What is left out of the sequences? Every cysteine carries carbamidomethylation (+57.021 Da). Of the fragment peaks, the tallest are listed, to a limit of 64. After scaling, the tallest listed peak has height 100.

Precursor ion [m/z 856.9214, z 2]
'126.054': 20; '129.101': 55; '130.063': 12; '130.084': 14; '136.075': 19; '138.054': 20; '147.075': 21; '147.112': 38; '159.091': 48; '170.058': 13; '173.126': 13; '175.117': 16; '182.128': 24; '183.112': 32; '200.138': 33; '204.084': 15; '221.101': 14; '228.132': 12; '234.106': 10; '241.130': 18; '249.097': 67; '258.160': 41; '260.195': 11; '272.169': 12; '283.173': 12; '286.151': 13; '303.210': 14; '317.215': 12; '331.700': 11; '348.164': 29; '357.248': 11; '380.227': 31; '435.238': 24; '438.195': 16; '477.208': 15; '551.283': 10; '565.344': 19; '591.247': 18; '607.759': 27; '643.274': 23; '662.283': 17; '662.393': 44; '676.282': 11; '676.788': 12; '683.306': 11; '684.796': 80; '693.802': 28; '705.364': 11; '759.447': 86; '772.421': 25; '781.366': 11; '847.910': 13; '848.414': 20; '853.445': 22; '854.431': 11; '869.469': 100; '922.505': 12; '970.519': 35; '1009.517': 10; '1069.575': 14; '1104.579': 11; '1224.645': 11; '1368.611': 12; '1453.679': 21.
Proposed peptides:
1. ESQTYEVFEKDPIK	0.30
Observed mass: 1711.828 Da
Peak identities: 129.101 y1-H2O, 130.084 y1-NH3, 136.075 Imm-Y, 147.112 y1, 260.195 y2, 357.248 y3, 591.247 b5-H2O, 847.910 p-H2O²⁺, 848.414 p-NH3²⁺, 1104.579 y9

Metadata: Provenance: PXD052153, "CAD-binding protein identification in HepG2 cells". The sample was sourced from Homo sapiens. Sample conditions: strain: HepG2; material: cell lysate; genotype: stable expression of FLAG-tagged CAD; treatment: pull-down with bait FLAG-CAD; extract: anti-FLAG M2 affinity purification, on-bead tryptic digest. The protease here was trypsin. The mass spectrometer used was Q Exactive, with HCD as the fragmentation method.